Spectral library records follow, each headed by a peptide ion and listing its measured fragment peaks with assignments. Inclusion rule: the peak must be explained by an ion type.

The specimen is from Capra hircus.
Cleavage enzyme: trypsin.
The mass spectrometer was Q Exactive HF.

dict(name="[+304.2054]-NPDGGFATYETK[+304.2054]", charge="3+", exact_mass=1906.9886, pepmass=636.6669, peak_list=[(136.076, 83, "immonium Y"), (213.088, 7, "PD internal"), (219.113, 6, "FA internal"), (237.124, 19, "TY-CO internal"), (265.118, 12, "TY internal"), (276.685, 6, "y2++"), (293.112, 8, "YE internal"), (320.161, 5, "FAT internal"), (419.251, 100, "b1"), (451.314, 30, "y1"), (552.362, 44, "y2"), (631.332, 11, "b3"), (663.398, 10, "y3-H2O"), (681.407, 19, "y3"), (745.375, 59, "b5"), (844.456, 9, "y4"), (892.442, 26, "b6"), (963.482, 9, "b7"), (1046.518, 7, "b8-H2O")])
Estimated probability: 0.99

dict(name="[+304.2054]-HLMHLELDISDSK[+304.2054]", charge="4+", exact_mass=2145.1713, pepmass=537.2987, peak_list=[(102.055, 28, "immonium E"), (104.053, 7, "immonium M"), (110.071, 100, "immonium H"), (278.175, 9, "b2++"), (305.209, 24, "cleaved tag"), (412.229, 31, "b4++"), (442.267, 14, "b1"), (451.315, 59, "y1"), (468.774, 10, "b5++"), (533.290, 27, "b6++"), (555.351, 13, "b2"), (589.832, 7, "b7++"), (647.351, 15, "b8++"), (653.369, 7, "y3"), (686.398, 20, "b3")])
Estimated probability: 0.99

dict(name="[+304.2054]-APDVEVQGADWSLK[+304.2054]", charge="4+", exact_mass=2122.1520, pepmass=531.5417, peak_list=[(101.071, 19, "immonium Q"), (102.055, 24, "immonium E"), (129.066, 7, "GA internal"), (158.092, 8, "QG-CO internal"), (159.092, 80, "immonium W"), (173.128, 11, "SL-CO internal"), (183.112, 6, "SL-H2O internal"), (186.087, 11, "QG internal"), (201.124, 9, "SL internal"), (211.108, 6, "VE-H2O internal"), (213.087, 22, "PD internal"), (228.134, 10, "VQ internal"), (229.118, 9, "VE internal"), (244.092, 6, "GAD internal"), (305.208, 19, "cleaved tag"), (312.156, 9, "PDV internal"), (348.249, 6, "a1"), (376.245, 100, "b1"), (441.196, 10, "PDVE internal"), (451.314, 93, "y1"), (564.398, 25, "y2"), (588.325, 65, "b3"), (651.430, 21, "y3"), (687.392, 23, "b4"), (816.435, 47, "b5"), (915.509, 10, "b6")])
Estimated probability: 0.99

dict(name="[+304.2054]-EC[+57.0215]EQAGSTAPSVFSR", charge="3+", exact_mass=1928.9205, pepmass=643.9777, peak_list=[(101.071, 32, "immonium Q"), (102.055, 25, "immonium E"), (129.066, 14, "AG internal"), (133.043, 16, "immonium C(cam)"), (157.097, 7, "PS-CO internal"), (167.081, 7, "PS-H2O internal"), (175.120, 23, "y1"), (185.093, 11, "PS internal"), (245.124, 9, "y2-NH3"), (262.151, 6, "y2"), (266.150, 13, "PSV-H2O internal"), (284.161, 13, "PSV internal"), (346.690, 16, "y6++"), (409.220, 9, "y3"), (418.137, 8, "C[+57.0215]EQ internal"), (434.251, 95, "b1"), (508.290, 9, "y4"), (566.280, 7, "a2"), (594.281, 35, "b2"), (595.320, 28, "y5"), (674.364, 11, "y6-H2O"), (675.349, 10, "y6-NH3"), (692.374, 100, "y6"), (695.334, 13, "a3"), (723.325, 48, "b3"), (763.415, 18, "y7"), (823.396, 9, "a4"), (851.384, 40, "b4"), (864.460, 14, "y8"), (922.430, 7, "b5"), (951.486, 10, "y9"), (979.437, 13, "b6"), (1008.511, 29, "y10"), (1079.543, 14, "y11")])
Estimated probability: 0.99